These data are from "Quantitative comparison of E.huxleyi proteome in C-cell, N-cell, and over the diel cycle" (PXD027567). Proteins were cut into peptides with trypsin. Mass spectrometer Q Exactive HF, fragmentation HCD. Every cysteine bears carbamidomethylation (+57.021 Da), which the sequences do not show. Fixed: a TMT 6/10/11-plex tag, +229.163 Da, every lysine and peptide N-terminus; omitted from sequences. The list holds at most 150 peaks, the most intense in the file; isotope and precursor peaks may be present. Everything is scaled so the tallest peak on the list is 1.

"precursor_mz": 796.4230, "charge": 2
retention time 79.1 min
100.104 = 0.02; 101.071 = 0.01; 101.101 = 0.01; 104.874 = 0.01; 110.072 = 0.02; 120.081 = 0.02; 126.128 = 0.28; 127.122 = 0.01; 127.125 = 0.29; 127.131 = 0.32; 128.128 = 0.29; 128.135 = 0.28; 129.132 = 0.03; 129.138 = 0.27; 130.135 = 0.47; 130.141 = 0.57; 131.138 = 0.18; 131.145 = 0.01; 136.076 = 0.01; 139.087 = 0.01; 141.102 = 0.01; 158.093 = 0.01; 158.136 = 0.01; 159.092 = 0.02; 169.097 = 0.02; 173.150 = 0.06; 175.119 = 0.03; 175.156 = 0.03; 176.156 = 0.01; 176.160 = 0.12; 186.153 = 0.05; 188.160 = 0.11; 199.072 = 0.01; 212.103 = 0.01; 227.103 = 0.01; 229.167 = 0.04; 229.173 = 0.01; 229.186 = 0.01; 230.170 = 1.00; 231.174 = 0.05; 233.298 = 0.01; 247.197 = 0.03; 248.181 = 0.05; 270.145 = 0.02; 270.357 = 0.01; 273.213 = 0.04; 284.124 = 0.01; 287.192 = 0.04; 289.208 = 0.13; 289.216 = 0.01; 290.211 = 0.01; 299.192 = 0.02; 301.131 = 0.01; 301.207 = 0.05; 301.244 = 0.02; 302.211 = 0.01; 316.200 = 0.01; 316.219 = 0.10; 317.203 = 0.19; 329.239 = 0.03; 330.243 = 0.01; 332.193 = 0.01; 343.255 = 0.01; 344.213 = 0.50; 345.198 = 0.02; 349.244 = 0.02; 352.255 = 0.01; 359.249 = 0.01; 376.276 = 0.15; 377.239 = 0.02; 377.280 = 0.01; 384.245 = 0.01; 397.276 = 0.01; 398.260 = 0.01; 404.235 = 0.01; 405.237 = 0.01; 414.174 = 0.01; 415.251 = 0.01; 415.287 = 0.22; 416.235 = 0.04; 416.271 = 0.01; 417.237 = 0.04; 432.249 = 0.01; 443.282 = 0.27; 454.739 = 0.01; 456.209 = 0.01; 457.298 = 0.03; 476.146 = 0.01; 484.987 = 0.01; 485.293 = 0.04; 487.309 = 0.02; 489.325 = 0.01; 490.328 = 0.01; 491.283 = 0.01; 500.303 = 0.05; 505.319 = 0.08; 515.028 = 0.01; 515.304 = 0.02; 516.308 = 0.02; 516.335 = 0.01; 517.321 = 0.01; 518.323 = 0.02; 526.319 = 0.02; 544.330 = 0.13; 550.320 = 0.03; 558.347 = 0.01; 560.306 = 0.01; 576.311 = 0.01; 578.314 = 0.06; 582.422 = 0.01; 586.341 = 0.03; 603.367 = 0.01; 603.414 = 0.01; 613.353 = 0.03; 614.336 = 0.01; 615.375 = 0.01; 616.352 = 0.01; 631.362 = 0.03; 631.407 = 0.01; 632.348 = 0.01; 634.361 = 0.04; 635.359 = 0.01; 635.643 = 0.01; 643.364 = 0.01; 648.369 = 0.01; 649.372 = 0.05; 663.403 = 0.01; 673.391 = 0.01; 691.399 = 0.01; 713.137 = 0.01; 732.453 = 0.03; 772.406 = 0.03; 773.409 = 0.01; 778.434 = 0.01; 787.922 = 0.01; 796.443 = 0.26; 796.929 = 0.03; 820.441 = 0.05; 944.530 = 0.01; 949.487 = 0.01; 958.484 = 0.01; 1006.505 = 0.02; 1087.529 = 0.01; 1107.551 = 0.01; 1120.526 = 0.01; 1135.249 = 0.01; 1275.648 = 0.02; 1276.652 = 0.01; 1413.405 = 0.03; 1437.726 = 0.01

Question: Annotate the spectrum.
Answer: 230.170 cleaved tag; 130.141 reporter; 130.135 reporter; 127.131 reporter; 127.125 reporter; 128.128 reporter; 128.135 reporter; 126.128 reporter; 129.138 reporter; 317.203 b1; 131.138 reporter; 376.276 y1; 289.208 a1; 505.319 y2; 820.441 y4; 231.174 cleaved tag iso1; 485.293 b3; 634.361 y3; 129.132 reporter; 457.298 a3; 772.406 b6; 586.341 b4; 1275.648 y9; 159.092 imm(W); 487.309 y2-H2O; 1006.505 y6; 643.364 b5; 558.347 a4; 377.280 y1 iso1; 1087.529 b8; 773.409 b6 iso1; 131.145 reporter; 949.487 y5; 616.352 y3-H2O; 1107.551 y7; 958.484 b7; 1276.652 y9 iso1; 127.122 reporter; 290.211 a1 iso1; 635.359 y3 iso1; 359.249 y1-NH3

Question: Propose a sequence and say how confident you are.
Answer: SPATGEWEEK, 99%

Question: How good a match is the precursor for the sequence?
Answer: The theoretical m/z is 796.4220, which gives an error of +1.2 ppm.

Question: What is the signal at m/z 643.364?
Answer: The peak at m/z 643.364 is the ion b5, which here means the first 5 residues (SPATG), charge 1+.

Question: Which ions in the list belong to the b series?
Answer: b1, b3, b4, b5, b6, b7 and b8.

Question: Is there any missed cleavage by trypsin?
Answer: No missed sites.